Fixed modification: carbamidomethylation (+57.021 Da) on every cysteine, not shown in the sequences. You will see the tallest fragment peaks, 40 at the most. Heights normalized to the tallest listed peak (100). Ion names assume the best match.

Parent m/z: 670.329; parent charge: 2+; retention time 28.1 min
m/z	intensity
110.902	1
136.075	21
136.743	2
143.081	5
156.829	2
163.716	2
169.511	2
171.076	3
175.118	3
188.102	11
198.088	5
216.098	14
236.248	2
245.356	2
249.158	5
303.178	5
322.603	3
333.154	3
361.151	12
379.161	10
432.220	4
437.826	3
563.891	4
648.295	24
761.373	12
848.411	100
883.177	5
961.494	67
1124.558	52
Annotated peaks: y1 +R 175.118, y2 +Q 303.178, y3 +E 432.220, y5 +SE 648.295, y6 +I 761.373, y7 +S 848.411, y8 +I 961.494, y9 +Y 1124.558, b2 +NT 216.098, b3 +Y 379.161, b2-H2O 198.088, b3-H2O 361.151, a2 188.102, imm. Y 136.075
Peptide: NTYISISEEQR [99%]
Modifications: none
Elemental formula: C56H90N16O22
Intensity explained: 88%
Backbone bonds with an ion: 8 of 10
Protein: HTH-type transcriptional regulator SarS (sarS, Q7A2Y8)
Location: 91-101
Taxon: Staphylococcus aureus
Neutral mass: 1338.643 Da

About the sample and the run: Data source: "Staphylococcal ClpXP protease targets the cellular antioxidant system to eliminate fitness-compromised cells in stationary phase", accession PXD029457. Source species: Staphylococcus aureus. 100 µg protein reduced (DTT), alkylated (iodoacetamide), trypsin digested, C18 cleaned; 500 ng on 50 cm PepMap C18 nanoLC, 155 min gradient; Orbitrap Fusion Lumos DDA, HCD, MS1 120k, MS2 30k. The proteins underwent trypsin digestion. Instrument = Orbitrap Fusion Lumos.